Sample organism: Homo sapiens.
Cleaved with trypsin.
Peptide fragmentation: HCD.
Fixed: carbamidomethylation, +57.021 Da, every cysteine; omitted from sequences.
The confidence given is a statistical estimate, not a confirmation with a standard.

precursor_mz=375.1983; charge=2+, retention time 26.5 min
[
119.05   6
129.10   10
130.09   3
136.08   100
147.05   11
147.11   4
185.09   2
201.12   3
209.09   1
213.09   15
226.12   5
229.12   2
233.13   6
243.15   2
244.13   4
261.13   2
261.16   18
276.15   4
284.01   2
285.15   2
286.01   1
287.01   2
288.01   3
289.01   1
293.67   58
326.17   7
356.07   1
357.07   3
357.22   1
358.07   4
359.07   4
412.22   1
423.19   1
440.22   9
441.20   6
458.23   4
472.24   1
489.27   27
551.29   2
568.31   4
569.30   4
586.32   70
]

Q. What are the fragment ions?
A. y1 +K = 147.11 | y2 +N = 261.16 | y4 +DI = 489.27 | y5 +P = 586.32 | y5 2+ = 293.67 | b2 +YP = 261.13 | y1-H2O = 129.10 | y1-NH3 = 130.09 | y2-H2O = 243.15 | y2-NH3 = 244.13 | y3-NH3 = 357.22 | y4-NH3 = 472.24 | y5-H2O = 568.31 | y5-NH3 = 569.30 | y5-NH3 2+ = 285.15 | a2 = 233.13 | internal PD-CO = 185.09 | internal DI-CO = 201.12 | internal PD = 213.09 | internal DI = 229.12 | internal PDI = 326.17 | internal PDIN = 440.22 | Y immonium = 136.08

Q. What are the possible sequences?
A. YPDINK (prob. 90%)

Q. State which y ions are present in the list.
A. y1, y2, y4 and y5.

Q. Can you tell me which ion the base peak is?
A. The ion Y immonium accounts for m/z 136.08: the immonium ion of tyrosine.

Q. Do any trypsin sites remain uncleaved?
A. Zero missed sites.